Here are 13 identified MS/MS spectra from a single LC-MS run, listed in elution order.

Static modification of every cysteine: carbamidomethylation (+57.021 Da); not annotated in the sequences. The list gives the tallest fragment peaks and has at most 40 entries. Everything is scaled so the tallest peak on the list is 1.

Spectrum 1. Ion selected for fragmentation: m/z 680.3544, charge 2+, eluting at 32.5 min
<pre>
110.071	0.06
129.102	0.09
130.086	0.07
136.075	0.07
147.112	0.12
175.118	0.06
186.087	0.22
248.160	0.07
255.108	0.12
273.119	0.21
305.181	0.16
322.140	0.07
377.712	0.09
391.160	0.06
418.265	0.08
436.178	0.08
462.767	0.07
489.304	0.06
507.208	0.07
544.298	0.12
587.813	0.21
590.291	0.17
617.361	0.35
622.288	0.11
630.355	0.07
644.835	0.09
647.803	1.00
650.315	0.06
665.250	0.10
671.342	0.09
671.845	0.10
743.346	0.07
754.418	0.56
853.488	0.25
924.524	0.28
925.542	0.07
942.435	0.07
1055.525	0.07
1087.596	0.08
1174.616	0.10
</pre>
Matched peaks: 147.112 y1 | 248.160 y2 | 305.181 y3 | 418.265 y4 | 489.304 y5 | 617.361 y7 | 754.418 y8 | 377.712 y8²⁺ | 853.488 y9 | 924.524 y10 | 462.767 y10²⁺ | 1087.596 y11 | 544.298 y11²⁺ | 1174.616 y12 | 587.813 y12²⁺ | 644.835 y13²⁺ | 186.087 b2 | 273.119 b3 | 436.178 b4 | 743.346 b7 | 942.435 b10 | 1055.525 b11 | 129.102 y1-H2O | 130.086 y1-NH3 | 255.108 b3-H2O | 671.342 prec-H2O²⁺ | 671.845 prec-NH3²⁺ | 322.140 int. SYA | 110.071 Imm-H | 136.075 Imm-Y
Best hit: ANSYAVHGAALGTK
ID confidence: 99%
Other candidates: n/a
Protein: transketolase (AXG93_3340s1130, A0A176VV86)
Precursor neutral mass: 1358.694 Da

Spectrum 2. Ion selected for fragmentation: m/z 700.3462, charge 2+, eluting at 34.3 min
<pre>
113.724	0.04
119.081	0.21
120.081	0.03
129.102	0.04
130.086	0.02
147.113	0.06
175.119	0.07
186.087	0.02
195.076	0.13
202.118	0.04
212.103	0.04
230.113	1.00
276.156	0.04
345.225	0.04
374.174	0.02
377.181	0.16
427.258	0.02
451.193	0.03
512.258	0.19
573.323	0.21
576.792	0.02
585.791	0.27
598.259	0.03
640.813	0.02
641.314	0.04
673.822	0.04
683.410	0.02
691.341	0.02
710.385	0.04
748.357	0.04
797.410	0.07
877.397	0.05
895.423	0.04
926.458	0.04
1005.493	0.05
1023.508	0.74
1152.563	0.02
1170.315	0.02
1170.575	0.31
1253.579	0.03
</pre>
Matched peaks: 147.113 y1 | 276.156 y2 | 573.323 y5 | 710.385 y6 | 797.410 y7 | 926.458 y8 | 1023.508 y9 | 512.258 y9²⁺ | 1170.575 y10 | 585.791 y10²⁺ | 230.113 b2 | 377.181 b3 | 1253.579 b11 | 129.102 y1-H2O | 130.086 y1-NH3 | 1005.493 y9-H2O | 1152.563 y10-H2O | 576.792 y10-H2O²⁺ | 640.813 y11-H2O²⁺ | 641.314 y11-NH3²⁺ | 212.103 b2-H2O | 202.118 a2 | 691.341 prec-H2O²⁺ | 451.193 int. PESH | 120.081 Imm-F
Best hit: TQFPESHPTVEK
ID confidence: 99%
Other candidates: n/a
Precursor neutral mass: 1398.678 Da

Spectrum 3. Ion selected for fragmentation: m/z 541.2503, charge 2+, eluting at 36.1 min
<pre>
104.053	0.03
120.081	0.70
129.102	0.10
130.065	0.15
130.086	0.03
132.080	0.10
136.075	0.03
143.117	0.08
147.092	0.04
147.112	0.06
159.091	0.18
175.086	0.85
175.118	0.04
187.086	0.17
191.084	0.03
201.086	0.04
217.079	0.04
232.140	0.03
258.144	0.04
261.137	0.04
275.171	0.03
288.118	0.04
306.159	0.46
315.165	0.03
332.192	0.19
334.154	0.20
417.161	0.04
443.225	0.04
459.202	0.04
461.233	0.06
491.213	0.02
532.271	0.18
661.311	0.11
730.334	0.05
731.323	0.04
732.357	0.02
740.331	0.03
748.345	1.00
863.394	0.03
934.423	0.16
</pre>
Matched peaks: 147.112 y1 | 275.171 y2 | 332.192 y3 | 461.233 y4 | 532.271 y5 | 661.311 y6 | 748.345 y7 | 934.423 y8 | 334.154 b2 | 129.102 y1-H2O | 130.086 y1-NH3 | 258.144 y2-NH3 | 315.165 y3-NH3 | 443.225 y4-H2O | 730.334 y7-H2O | 731.323 y7-NH3 | 459.202 y8-NH3²⁺ | 306.159 a2 | 201.086 int. EA | 217.079 int. SE | 288.118 int. SEA | 417.161 int. SEAE | 120.081 Imm-F | 159.091 Imm-W
Best hit: FWSEAEGQK
ID confidence: 99%
Other candidates: n/a
Precursor neutral mass: 1080.486 Da

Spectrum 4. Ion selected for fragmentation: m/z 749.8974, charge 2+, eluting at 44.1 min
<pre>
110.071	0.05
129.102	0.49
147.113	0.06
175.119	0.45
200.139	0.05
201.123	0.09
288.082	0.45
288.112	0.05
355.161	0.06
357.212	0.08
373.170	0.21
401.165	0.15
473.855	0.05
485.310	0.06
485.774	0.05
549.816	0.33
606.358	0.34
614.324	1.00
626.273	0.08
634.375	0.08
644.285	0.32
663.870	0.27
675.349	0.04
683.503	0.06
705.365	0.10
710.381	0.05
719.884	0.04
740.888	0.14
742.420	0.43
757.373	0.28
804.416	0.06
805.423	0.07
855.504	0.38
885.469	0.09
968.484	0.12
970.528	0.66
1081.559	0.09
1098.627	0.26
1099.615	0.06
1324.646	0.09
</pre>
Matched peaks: 175.119 y1 | 614.324 y5 | 742.420 y6 | 855.504 y7 | 970.528 y8 | 485.774 y8²⁺ | 1098.627 y9 | 549.816 y9²⁺ | 606.358 y10²⁺ | 663.870 y11²⁺ | 288.082 b3 | 401.165 b4 | 644.285 b6 | 757.373 b7 | 885.469 b8 | 626.273 b6-H2O | 373.170 a4 | 740.888 prec-H2O²⁺ | 357.212 int. DIK | 485.310 int. KDLK
Best hit: GDDIKDLKPLNDR
ID confidence: 99%
Other candidates: n/a
Protein: 20 kDa chaperonin, chloroplastic (AXG93_1040s1240, A0A176VF36)
Precursor neutral mass: 1497.780 Da

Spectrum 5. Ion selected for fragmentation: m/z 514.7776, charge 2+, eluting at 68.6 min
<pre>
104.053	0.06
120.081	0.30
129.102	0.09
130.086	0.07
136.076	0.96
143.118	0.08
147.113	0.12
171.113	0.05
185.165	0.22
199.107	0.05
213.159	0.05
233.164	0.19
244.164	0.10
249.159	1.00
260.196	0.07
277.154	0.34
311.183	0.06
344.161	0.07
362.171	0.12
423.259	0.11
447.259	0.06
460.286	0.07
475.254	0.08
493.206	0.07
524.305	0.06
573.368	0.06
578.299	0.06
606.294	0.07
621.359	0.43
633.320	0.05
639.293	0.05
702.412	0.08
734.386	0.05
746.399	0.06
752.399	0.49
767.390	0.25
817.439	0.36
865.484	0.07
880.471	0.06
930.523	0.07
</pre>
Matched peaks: 147.113 y1 | 260.196 y2 | 423.259 y3 | 524.305 y4 | 621.359 y5 | 311.183 y5²⁺ | 752.399 y6 | 865.484 y7 | 277.154 b2 | 606.294 b5 | 129.102 y1-H2O | 130.086 y1-NH3 | 734.386 y6-H2O | 249.159 a2 | 578.299 a5 | 171.113 int. PT-CO | 199.107 int. PT | 344.161 int. PTY-H2O | 362.171 int. PTY | 475.254 int. PTYI | 104.053 Imm-M | 136.076 Imm-Y
Best hit: YIMPTYIK
ID confidence: 99%
Other candidates: n/a
Precursor neutral mass: 1027.541 Da

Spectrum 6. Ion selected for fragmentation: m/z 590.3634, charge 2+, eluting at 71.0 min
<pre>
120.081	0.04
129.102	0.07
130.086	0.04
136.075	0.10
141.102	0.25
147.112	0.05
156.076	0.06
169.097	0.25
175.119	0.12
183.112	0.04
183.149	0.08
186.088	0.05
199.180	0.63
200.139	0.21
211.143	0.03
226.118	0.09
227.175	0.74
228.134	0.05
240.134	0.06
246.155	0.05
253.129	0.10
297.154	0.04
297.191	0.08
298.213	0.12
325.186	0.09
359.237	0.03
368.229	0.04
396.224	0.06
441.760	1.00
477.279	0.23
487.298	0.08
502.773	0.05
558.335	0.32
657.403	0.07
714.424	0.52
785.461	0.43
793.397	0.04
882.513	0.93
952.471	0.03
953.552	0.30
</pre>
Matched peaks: 175.119 y1 | 246.155 y2 | 359.237 y3 | 487.298 y4 | 558.335 y5 | 657.403 y6 | 714.424 y7 | 785.461 y8 | 882.513 y9 | 441.760 y9²⁺ | 953.552 y10 | 477.279 y10²⁺ | 227.175 b2 | 298.213 b3 | 199.180 a2 | 141.102 int. AP-CO | 169.097 int. AP | 226.118 int. PAG | 228.134 int. AGV | 240.134 int. APA | 297.154 int. APAG | 325.186 int. PAGV | 396.224 int. PAGVA
Best hit: LLAPAGVAQIAR
ID confidence: 99%
Other candidates: n/a
Protein: Amine oxidase domain-containing protein (AXG93_4034s1080, A0A176WQ61)
Precursor neutral mass: 1178.712 Da

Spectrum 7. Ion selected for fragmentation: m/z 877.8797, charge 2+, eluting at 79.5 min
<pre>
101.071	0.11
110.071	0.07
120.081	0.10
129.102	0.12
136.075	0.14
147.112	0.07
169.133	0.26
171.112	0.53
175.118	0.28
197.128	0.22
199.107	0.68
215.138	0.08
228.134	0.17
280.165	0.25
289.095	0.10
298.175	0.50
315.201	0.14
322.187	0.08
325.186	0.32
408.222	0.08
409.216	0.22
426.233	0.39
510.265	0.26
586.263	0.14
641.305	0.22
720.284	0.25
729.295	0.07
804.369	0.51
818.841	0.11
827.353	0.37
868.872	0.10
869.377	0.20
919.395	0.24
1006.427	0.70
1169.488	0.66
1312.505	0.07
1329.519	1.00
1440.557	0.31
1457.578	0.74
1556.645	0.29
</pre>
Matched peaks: 175.118 y1 | 322.187 y2 | 409.216 y3 | 510.265 y4 | 641.305 y5 | 804.369 y6 | 919.395 y7 | 1006.427 y8 | 1169.488 y9 | 1329.519 y10 | 1457.578 y11 | 729.295 y11²⁺ | 1556.645 y12 | 827.353 y13²⁺ | 199.107 b2 | 298.175 b3 | 426.233 b4 | 586.263 b5 | 1440.557 y11-NH3 | 720.284 y11-H2O²⁺ | 818.841 y13-NH3²⁺ | 280.165 b3-H2O | 408.222 b4-H2O | 171.112 a2 | 868.872 prec-H2O²⁺ | 169.133 int. PV-CO | 197.128 int. PV | 228.134 int. VQ | 289.095 int. QC | 325.186 int. PVQ | 101.071 Imm-Q | 120.081 Imm-F | 136.075 Imm-Y | 869.377 prec-H2O²⁺ 13C
Best hit: TPVQCYSDYMTSFR
ID confidence: 99%
Other candidates: n/a
Protein: Beta-amylase (AXG93_4346s1230, A0A176WRX4)
Precursor neutral mass: 1753.745 Da

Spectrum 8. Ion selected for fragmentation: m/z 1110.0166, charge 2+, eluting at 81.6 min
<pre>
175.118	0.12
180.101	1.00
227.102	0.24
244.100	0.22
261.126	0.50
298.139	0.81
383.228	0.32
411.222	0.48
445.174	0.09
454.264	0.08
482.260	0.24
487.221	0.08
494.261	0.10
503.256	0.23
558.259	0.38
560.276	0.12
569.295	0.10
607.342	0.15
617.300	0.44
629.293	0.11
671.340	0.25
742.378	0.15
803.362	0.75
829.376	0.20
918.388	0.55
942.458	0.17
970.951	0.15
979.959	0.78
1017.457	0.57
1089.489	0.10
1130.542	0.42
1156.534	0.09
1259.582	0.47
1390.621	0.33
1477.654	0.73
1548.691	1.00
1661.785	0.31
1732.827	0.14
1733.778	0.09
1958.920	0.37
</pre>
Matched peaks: 175.118 y1 | 503.256 y5 | 560.276 y6 | 617.300 y7 | 803.362 y9 | 918.388 y10 | 1017.457 y11 | 1130.542 y12 | 1259.582 y13 | 1390.621 y14 | 1477.654 y15 | 1548.691 y16 | 1661.785 y17 | 1732.827 y18 | 1958.920 y20 | 979.959 y20²⁺ | 261.126 b2 | 487.221 b4 | 558.259 b5 | 671.340 b6 | 742.378 b7 | 1089.489 b10 | 970.951 y20-H2O²⁺ | 494.261 b5-CH4SO | 607.342 b6-CH4SO | 227.102 int. PE | 298.139 int. PEA | 411.222 int. PEAI | 445.174 int. M(+15.99)PEA | 482.260 int. PEAIA | 569.295 int. PEAIAS
Best hit: LM(+15.99)PEAIASMEIVDGEGGPGSSR
ID confidence: 99%
Other candidates: n/a
Protein: Bet v I/Major latex protein domain-containing protein (AXG93_4776s1190, A0A176VUB5)
Precursor neutral mass: 2218.019 Da

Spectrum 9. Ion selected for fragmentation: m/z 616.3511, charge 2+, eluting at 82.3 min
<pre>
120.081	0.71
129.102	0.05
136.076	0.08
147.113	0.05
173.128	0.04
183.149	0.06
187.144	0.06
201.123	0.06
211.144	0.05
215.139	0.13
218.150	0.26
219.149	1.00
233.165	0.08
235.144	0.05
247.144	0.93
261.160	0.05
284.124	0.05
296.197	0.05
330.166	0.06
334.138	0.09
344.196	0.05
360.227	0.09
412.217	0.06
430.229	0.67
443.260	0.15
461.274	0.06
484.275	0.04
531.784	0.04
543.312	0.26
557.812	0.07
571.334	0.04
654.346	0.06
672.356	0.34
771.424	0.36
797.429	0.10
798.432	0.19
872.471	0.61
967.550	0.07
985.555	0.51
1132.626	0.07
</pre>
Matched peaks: 147.113 y1 | 218.150 y2 | 430.229 y4 | 543.312 y5 | 672.356 y6 | 771.424 y7 | 872.471 y8 | 985.555 y9 | 1132.626 y10 | 247.144 b2 | 360.227 b3 | 461.274 b4 | 129.102 y1-H2O | 201.123 y2-NH3 | 412.217 y4-H2O | 654.346 y6-H2O | 967.550 y9-H2O | 484.275 y9-H2O²⁺ | 557.812 y10-H2O²⁺ | 443.260 b4-H2O | 219.149 a2 | 183.149 int. LP-CO | 187.144 int. LT-CO | 211.144 int. LP | 215.139 int. LT | 233.165 int. FL-CO | 261.160 int. FL | 284.124 int. PDA | 330.166 int. TVE | 120.081 Imm-F
Best hit: VFLTVELPDAK
ID confidence: 99%
Other candidates: n/a
Precursor neutral mass: 1230.688 Da

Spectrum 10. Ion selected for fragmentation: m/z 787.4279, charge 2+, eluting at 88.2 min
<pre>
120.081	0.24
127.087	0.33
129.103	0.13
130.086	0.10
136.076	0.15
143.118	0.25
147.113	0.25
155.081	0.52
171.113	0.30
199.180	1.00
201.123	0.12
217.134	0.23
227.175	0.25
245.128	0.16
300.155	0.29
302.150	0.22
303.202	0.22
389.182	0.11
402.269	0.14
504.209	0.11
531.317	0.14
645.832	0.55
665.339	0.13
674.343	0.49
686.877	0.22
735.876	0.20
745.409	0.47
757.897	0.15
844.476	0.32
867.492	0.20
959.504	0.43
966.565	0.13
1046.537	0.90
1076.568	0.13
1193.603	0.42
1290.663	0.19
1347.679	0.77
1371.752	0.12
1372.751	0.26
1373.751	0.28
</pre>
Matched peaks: 147.113 y1 | 303.202 y3 | 402.269 y4 | 531.317 y5 | 745.409 y7 | 844.476 y8 | 959.504 y9 | 1046.537 y10 | 1193.603 y11 | 1290.663 y12 | 645.832 y12²⁺ | 1347.679 y13 | 674.343 y13²⁺ | 227.175 b2 | 129.103 y1-H2O | 130.086 y1-NH3 | 665.339 y13-H2O²⁺ | 199.180 a2 | 127.087 int. GP-CO | 143.118 int. IG-CO | 155.081 int. GP | 171.113 int. IG | 217.134 int. PF-CO | 245.128 int. PF | 302.150 int. GPF | 389.182 int. GPFS | 120.081 Imm-F
Best hit: LIGPFSDVVDEVGVK
ID confidence: 99%
Other candidates: n/a
Protein: Amine oxidase domain-containing protein (AXG93_4201s1120, A0A176WD60)
Precursor neutral mass: 1572.841 Da

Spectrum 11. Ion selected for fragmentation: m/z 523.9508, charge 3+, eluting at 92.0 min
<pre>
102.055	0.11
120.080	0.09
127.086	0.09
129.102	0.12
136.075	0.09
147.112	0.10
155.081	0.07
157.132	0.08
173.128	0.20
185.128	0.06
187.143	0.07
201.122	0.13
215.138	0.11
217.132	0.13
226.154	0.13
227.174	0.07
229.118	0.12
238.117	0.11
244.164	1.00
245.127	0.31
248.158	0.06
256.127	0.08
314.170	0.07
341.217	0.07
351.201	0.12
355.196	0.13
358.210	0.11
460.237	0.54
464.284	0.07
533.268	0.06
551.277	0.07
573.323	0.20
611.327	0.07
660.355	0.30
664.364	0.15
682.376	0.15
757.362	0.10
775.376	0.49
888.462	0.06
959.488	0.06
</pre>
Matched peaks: 147.112 y1 | 244.164 y2 | 460.237 y4 | 573.323 y5 | 660.355 y6 | 775.376 y7 | 888.462 y8 | 959.488 y9 | 155.081 b2 | 256.127 b3 | 611.327 b6 | 682.376 b7 | 129.102 y1-H2O | 226.154 y2-H2O | 355.196 y3-H2O | 757.362 y7-H2O | 238.117 b3-H2O | 351.201 b4-H2O | 464.284 b5-H2O | 664.364 b7-H2O | 127.086 a2 | 157.132 int. AL-CO | 173.128 int. SI-CO | 185.128 int. AL | 187.143 int. TL-CO | 201.122 int. SI | 215.138 int. TL | 227.174 int. LL | 229.118 int. LD | 314.170 int. LEA | 102.055 Imm-E
Best hit: GPTLLEALDSISEPK
ID confidence: 99%
Other candidates: n/a
Protein: Elongation factor 1-alpha (AXG93_4620s1140, A0A176VWX1)
Precursor neutral mass: 1568.831 Da

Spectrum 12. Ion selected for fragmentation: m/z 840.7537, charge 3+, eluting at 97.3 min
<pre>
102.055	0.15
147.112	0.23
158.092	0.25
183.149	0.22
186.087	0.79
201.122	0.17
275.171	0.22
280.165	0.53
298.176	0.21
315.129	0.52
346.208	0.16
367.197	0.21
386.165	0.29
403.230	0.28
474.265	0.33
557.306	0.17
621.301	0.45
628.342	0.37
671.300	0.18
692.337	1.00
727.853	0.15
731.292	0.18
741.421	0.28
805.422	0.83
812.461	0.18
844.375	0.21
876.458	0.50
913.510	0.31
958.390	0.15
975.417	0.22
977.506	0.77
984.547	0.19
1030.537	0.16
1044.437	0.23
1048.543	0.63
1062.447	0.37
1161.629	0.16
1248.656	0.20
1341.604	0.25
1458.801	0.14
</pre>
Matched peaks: 147.112 y1 | 275.171 y3 | 346.208 y4 | 403.230 y5 | 474.265 y6 | 621.301 y7 | 692.337 y8 | 805.422 y9 | 876.458 y10 | 977.506 y11 | 1048.543 y12 | 1161.629 y13 | 1248.656 y14 | 1458.801 y16 | 186.087 b2 | 315.129 b3 | 386.165 b4 | 731.292 b8 | 844.375 b9 | 975.417 b10 | 1062.447 b11 | 201.122 y2-NH3 | 557.306 y7-CH4SO | 628.342 y8-CH4SO | 741.421 y9-CH4SO | 812.461 y10-CH4SO | 913.510 y11-CH4SO | 984.547 y12-CH4SO | 1030.537 y12-H2O | 958.390 b10-NH3 | 1044.437 b11-H2O | 1341.604 b14-H2O | 158.092 a2 | 280.165 int. SPI-H2O | 298.176 int. SPI | 102.055 Imm-E
Best hit: NAEASGNSLMSPISIATALAM(+15.99)AGAGAK
ID confidence: 99%
Other candidates: n/a
Precursor neutral mass: 2519.239 Da

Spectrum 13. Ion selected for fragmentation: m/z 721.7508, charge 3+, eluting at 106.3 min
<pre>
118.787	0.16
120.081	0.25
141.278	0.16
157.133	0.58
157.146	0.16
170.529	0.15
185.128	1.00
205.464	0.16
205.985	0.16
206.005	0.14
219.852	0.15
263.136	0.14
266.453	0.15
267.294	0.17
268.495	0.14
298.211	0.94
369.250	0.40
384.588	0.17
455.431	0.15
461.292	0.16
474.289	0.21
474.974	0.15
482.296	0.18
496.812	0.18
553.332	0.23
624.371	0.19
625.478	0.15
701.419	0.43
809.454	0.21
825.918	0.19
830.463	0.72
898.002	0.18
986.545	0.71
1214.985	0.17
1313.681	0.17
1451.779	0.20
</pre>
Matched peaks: 474.289 y4 | 701.419 y7 | 830.463 y8 | 986.545 y10 | 898.002 y19²⁺ | 185.128 b2 | 298.211 b3 | 369.250 b4 | 624.371 b7 | 157.133 a2 | 482.296 int. PASLI | 553.332 int. PASLIA
Best hit: ALLAPASLIAANAGVEGAVVVEK
ID confidence: 90%
Other candidates: n/a
Protein: RuBisCO large subunit-binding protein subunit alpha, chloroplastic (AXG93_509s1240, A0A176WBB0)
Precursor neutral mass: 2162.231 Da

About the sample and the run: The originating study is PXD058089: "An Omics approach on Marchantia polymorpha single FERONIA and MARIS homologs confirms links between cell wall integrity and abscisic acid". The sample originates from Marchantia polymorpha. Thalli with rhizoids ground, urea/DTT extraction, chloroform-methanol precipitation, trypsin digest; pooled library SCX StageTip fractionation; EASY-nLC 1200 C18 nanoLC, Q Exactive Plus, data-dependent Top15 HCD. Sample details: run type: fraction series; material: thallus with rhizoids; pooled conditions: Tak-1, Tak-2, Mpfer-1, Mpmri-1; extract: strong cation exchange fractionation; fraction: SCX fraction 7. Proteins were cut into peptides with trypsin. Tandem mass spectra were obtained on Q Exactive Plus by means of HCD fragmentation.